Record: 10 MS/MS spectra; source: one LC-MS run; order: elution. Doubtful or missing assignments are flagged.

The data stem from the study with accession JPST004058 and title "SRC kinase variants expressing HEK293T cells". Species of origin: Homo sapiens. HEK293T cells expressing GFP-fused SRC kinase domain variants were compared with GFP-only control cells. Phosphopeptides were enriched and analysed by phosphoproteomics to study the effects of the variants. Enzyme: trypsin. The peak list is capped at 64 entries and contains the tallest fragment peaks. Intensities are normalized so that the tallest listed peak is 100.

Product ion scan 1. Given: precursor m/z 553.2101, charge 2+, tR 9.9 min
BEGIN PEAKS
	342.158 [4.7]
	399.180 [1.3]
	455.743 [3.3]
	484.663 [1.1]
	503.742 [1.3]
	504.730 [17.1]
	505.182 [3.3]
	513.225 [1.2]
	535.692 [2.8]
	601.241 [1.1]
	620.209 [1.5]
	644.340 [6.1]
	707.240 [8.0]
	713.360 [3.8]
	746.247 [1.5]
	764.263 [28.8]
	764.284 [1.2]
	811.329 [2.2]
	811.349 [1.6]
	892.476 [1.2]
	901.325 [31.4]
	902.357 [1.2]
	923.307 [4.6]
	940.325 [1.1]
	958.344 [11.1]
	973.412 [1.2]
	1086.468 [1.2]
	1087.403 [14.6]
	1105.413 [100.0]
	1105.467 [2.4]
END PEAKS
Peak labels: 505.182 y3+ | 620.209 y4+ | 707.240 y5+ | 764.263 y6+ | 901.325 y7+ | 958.344 y8+ | 342.158 b3+ | 399.180 b4+ | 601.241 b6+ | 746.247 y6-H2O+ | 940.325 y8-H2O+ | 1105.413 precursor+
Assignment: FGHGSDY[+79.9663]SR
ID confidence: near certain
Elemental formula: C44H61N14O18P; Share of listed intensity explained: 74%; Cleavages seen: 6 of 8; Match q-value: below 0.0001

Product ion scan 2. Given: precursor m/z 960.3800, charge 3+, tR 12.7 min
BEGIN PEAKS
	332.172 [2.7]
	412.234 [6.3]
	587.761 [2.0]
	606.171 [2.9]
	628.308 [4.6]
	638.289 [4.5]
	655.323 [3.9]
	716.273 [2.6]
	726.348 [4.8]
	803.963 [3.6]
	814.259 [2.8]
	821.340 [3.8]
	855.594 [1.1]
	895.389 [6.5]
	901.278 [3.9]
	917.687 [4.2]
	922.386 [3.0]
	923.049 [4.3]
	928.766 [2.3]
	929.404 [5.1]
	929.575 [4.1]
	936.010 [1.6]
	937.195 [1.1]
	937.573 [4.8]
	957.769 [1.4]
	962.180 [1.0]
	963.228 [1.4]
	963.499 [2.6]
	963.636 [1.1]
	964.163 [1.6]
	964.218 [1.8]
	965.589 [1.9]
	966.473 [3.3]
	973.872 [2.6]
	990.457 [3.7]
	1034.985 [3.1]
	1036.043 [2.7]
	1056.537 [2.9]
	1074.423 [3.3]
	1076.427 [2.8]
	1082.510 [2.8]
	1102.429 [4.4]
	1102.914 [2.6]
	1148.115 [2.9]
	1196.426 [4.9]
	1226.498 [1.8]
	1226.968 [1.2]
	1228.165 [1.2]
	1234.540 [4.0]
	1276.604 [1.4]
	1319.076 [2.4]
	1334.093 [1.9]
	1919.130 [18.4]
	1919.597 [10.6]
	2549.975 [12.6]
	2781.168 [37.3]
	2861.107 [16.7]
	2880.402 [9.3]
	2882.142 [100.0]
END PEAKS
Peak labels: 412.234 y3+ | 655.323 y5+ | 726.348 y6+ | 917.687 y24+++ | 814.259 b7+ | 901.278 b8+ | 638.289 y5-NH3+ | 1226.498 y22-NH3++ | 716.273 b7-H3PO4+ | 1074.423 b11-H3PO4+
Assignment: KS[+79.9663]DGAC[+57.0215]DSPSSDKENSS[+79.9663]QIAQDHQK
ID confidence: long shot
Also possible: KS[+79.9663]DGAC[+57.0215]DS[+79.9663]PSSDKENSSQIAQDHQK [long shot]; KS[+79.9663]DGAC[+57.0215]DSPSSDKENS[+79.9663]SQIAQDHQK [long shot]; KS[+79.9663]DGAC[+57.0215]DSPSS[+79.9663]DKENSSQIAQDHQK [long shot]

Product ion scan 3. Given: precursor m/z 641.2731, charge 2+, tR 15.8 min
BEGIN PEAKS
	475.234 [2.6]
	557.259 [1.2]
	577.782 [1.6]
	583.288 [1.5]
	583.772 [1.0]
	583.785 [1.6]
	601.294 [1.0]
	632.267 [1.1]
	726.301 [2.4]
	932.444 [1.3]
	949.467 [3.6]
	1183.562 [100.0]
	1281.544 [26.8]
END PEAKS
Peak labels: 726.301 y7+ | 949.467 y10-H3PO4+ | 475.234 y10-H3PO4++ | 632.267 precursor-H2O++ | 1281.544 precursor+
Assignment: AYSSFGGGRGS[+79.9663]R
ID confidence: toss-up

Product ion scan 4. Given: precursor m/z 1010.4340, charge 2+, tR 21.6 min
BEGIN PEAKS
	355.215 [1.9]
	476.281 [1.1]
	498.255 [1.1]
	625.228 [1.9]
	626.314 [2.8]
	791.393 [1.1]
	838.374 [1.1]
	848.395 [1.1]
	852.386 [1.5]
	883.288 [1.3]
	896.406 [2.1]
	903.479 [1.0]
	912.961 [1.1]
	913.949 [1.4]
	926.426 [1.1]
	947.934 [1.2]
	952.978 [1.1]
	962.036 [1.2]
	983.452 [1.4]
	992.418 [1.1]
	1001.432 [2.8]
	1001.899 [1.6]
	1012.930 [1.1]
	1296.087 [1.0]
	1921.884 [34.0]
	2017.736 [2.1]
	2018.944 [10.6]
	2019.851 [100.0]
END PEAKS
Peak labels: 983.452 y8+ | 498.255 b5-H3PO4+ | 626.314 b6-H3PO4+ | 1001.432 precursor-H2O++ | 1001.899 precursor-NH3++ | 2019.851 precursor+
Assignment: VETVS[+79.9663]QPSES[+79.9663]PKDTIDK
ID confidence: long shot
Also possible: VETVS[+79.9663]QPS[+79.9663]ESPKDTIDK [long shot]; VETVS[+79.9663]QPSESPKDT[+79.9663]IDK [long shot]; VETVSQPS[+79.9663]ES[+79.9663]PKDTIDK [long shot]

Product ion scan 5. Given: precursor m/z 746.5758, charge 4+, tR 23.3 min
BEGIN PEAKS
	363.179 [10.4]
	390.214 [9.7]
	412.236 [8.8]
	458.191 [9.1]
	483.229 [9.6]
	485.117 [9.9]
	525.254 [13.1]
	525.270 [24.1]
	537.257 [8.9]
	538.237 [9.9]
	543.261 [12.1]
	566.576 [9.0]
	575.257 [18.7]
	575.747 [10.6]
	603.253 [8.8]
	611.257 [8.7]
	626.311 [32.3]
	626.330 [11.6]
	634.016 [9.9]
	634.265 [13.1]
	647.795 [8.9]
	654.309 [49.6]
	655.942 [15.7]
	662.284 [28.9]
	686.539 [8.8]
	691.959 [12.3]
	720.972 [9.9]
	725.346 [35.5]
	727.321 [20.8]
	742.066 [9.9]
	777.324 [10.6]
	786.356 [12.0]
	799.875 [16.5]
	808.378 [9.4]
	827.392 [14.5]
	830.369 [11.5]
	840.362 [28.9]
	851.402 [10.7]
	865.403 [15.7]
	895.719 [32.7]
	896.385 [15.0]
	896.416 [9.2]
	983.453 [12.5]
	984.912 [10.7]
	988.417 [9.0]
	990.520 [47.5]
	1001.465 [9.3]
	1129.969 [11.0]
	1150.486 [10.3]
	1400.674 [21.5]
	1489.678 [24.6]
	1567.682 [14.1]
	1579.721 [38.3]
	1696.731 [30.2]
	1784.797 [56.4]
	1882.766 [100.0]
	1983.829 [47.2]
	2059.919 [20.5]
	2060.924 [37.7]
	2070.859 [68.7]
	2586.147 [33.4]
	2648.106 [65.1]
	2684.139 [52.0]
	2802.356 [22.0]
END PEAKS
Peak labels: 626.311 y5+ | 990.520 y9+ | 1400.674 y13+ | 1567.682 y14+ | 1696.731 y15+ | 1882.766 y17+ | 1983.829 y18+ | 2070.859 y19+ | 777.324 y22+++ | 2684.139 y26+ | 525.270 b6+ | 654.309 b7+ | 725.346 b8+ | 1129.969 b23++ | 799.875 y15-H3PO4++ | 840.362 y15-NH3++ | 1784.797 y17-H3PO4+ | 2059.919 y20-H3PO4+ | 2586.147 y26-H3PO4+ | 808.378 b9-H2O+ | 742.066 precursor-H2O++++ | 2060.924 y20-H3PO4+ isotope
Assignment: VAEPGAEATSSTGEES[+79.9663]GSEHPPAVPMHNK
ID confidence: very likely
Also possible: VAEPGAEATSSTGEESGS[+79.9663]EHPPAVPMHNK [long shot]
Elemental formula: C120H188N35O50PS; Share of listed intensity explained: 55%; Cleavages seen: 13 of 28; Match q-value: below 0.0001

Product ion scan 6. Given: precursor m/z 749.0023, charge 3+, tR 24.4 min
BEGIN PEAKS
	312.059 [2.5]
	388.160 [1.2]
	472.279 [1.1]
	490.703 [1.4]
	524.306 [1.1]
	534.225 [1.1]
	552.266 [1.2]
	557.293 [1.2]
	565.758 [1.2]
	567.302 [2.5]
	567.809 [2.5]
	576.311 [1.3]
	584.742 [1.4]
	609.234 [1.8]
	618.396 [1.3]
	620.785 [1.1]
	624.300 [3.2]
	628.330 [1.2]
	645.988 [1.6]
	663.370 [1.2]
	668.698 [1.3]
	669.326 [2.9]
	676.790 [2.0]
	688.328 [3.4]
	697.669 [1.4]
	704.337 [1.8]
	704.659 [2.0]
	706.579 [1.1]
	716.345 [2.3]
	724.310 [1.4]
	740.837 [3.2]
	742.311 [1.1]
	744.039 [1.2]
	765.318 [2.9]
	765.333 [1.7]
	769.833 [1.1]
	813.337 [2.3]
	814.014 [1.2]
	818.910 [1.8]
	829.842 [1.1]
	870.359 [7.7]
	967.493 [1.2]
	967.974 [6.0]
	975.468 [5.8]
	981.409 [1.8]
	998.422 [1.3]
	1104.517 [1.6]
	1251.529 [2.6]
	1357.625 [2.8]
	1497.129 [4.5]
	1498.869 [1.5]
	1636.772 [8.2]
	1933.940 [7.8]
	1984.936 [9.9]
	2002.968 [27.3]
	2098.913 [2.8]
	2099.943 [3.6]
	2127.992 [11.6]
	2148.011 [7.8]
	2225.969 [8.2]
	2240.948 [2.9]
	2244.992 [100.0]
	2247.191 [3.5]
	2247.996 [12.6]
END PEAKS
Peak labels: 472.279 y4+ | 813.337 y7+ | 870.359 y8+ | 998.422 y9+ | 740.837 y14++ | 1636.772 y15+ | 1933.940 y18+ | 312.059 b3+ | 609.234 b6+ | 765.333 b7+ | 975.468 b9+ | 552.266 b10++ | 624.300 b12++ | 688.328 b13++ | 2098.913 b20+ | 628.330 y6-H3PO4+ | 981.409 y9-NH3+ | 490.703 y9-H2O++ | 534.225 y10-H2O++ | 2002.968 y19-H3PO4+ | 1357.625 b13-H2O+ | 716.345 precursor-H3PO4+++ | 2244.992 precursor+
Assignment: GSS[+79.9663]PSIRPIQGSQGSSS[+79.9663]PVEK
ID confidence: toss-up
Also possible: GS[+79.9663]SPSIRPIQGSQGSSS[+79.9663]PVEK [long shot]; GSS[+79.9663]PSIRPIQGSQGSS[+79.9663]SPVEK [long shot]; GSS[+79.9663]PSIRPIQGSQGS[+79.9663]SSPVEK [long shot]

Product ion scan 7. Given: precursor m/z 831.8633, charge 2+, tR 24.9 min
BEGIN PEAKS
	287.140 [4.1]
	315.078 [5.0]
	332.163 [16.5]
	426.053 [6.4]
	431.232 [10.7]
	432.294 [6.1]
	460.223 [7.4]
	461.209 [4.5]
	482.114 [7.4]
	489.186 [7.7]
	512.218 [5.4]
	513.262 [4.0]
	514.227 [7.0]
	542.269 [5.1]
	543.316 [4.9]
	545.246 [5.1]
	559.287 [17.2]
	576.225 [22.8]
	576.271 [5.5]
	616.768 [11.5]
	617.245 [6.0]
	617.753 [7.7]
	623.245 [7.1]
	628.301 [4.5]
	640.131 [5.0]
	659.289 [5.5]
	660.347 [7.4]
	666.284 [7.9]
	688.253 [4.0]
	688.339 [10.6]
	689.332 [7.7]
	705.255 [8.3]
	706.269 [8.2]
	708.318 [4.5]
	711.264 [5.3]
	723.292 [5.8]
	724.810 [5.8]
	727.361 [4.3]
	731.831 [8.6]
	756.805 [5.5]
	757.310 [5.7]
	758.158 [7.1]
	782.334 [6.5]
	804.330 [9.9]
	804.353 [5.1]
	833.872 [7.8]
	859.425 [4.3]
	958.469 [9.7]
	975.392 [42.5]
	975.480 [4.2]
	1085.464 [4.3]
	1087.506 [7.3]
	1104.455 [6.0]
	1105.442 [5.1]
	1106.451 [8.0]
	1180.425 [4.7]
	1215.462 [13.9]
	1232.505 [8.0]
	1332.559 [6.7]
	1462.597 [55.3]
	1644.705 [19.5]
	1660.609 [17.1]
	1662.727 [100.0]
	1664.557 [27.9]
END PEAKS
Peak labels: 489.186 y3+ | 576.225 y4+ | 705.255 y5+ | 804.330 y6+ | 975.392 y8+ | 1104.455 y9+ | 1232.505 y10+ | 666.284 y11++ | 1462.597 y12+ | 332.163 b3+ | 431.232 b4+ | 559.287 b5+ | 688.339 b6+ | 958.469 b9+ | 1087.506 b10+ | 1215.462 y10-NH3+ | 723.292 y12-NH3++ | 542.269 b5-NH3+ | 1662.727 precursor+
Assignment: TVMVQEGNVESAY[+79.9663]R
ID confidence: near certain
Elemental formula: C66H108N19O27PS; Share of listed intensity explained: 54%; Cleavages seen: 9 of 13; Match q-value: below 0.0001

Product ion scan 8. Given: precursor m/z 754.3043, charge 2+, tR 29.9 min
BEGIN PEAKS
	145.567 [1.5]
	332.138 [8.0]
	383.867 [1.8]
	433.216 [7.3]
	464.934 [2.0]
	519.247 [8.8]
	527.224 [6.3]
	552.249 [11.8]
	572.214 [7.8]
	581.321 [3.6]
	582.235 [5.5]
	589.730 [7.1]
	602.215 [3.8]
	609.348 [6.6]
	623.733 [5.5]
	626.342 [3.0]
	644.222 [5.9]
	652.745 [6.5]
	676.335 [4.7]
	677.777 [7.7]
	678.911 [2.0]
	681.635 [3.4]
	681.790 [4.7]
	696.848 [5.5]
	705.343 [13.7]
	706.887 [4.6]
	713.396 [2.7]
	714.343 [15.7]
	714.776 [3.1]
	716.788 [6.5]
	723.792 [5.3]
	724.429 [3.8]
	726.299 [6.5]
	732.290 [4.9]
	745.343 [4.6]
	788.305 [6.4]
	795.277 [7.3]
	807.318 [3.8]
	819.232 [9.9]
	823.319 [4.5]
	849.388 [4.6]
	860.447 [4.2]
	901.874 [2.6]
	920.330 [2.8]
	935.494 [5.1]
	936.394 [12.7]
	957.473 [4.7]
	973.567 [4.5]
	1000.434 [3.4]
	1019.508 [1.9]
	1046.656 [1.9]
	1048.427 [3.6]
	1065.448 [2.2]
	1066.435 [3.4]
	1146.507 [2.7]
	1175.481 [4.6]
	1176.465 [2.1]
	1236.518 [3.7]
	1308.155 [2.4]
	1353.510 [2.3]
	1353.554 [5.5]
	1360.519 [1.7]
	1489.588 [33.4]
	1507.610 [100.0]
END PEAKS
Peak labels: 936.394 y7+ | 1065.448 y8+ | 1353.510 y10+ | 572.214 b5+ | 1048.427 y8-NH3+ | 1175.481 y9-H2O+ | 1176.465 y9-NH3+ | 716.788 y11-H2O++ | 788.305 b7-H2O+ | 1507.610 precursor+
Assignment: GPC[+57.0215]QESFY[+79.9663]NLGR
ID confidence: very likely
Elemental formula: C61H91N18O23PS; Share of listed intensity explained: 33%; Cleavages seen: 3 of 11

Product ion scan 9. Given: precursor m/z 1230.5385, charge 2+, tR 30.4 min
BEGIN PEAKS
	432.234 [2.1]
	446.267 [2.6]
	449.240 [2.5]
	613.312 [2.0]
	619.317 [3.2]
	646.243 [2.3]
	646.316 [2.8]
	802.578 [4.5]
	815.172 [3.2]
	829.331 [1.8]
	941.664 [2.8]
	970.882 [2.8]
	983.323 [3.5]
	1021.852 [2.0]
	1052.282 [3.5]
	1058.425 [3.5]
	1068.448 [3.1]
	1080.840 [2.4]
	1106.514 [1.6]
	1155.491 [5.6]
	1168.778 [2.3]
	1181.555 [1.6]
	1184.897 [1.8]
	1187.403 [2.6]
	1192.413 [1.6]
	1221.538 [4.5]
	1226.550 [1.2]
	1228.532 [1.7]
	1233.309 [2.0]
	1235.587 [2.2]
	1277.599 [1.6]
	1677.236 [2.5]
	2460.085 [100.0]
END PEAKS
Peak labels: 446.267 y4+ | 829.331 y7+ | 1058.425 y9+ | 1155.491 y10+ | 1226.550 y11+ | 449.240 b4+ | 646.316 b6-H2O+ | 1181.555 precursor-H3PO4++ | 1221.538 precursor-H2O++ | 2460.085 precursor+
Assignment: SLFTSQPSGEAEAPQTTDS[+79.9663]PTTK
ID confidence: likely
Also possible: SLFTSQPSGEAEAPQTT[+79.9663]DSPTTK [long shot]

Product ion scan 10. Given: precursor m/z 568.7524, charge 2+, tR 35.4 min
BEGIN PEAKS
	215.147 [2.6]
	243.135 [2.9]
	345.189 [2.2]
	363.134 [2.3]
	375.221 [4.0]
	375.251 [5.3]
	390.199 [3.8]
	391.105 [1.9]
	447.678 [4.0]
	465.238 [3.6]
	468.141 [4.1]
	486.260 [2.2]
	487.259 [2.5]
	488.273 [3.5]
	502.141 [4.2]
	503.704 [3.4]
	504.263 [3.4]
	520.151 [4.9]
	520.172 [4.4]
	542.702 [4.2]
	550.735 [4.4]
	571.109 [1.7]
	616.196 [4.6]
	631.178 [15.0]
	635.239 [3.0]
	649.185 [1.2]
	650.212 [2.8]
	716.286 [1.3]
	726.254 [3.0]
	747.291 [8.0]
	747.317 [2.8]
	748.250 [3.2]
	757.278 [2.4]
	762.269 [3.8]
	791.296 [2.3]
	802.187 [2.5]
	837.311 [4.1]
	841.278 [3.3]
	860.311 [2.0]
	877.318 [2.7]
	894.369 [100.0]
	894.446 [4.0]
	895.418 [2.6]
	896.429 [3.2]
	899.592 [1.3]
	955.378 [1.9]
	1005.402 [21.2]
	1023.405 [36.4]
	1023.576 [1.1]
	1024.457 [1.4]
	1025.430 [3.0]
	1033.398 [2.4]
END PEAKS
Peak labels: 375.221 y3+ | 504.263 y4+ | 747.291 y5+ | 447.678 y6++ | 1023.405 y7+ | 243.135 b2+ | 390.199 b3+ | 762.269 b5+ | 391.105 FY[+79.9663] internal | 649.185 EFY[+79.9663]E internal
Assignment: IEFY[+79.9663]ELDK
ID confidence: near certain
Elemental formula: C50H74N9O19P; Share of listed intensity explained: 21%; Cleavages seen: 5 of 7; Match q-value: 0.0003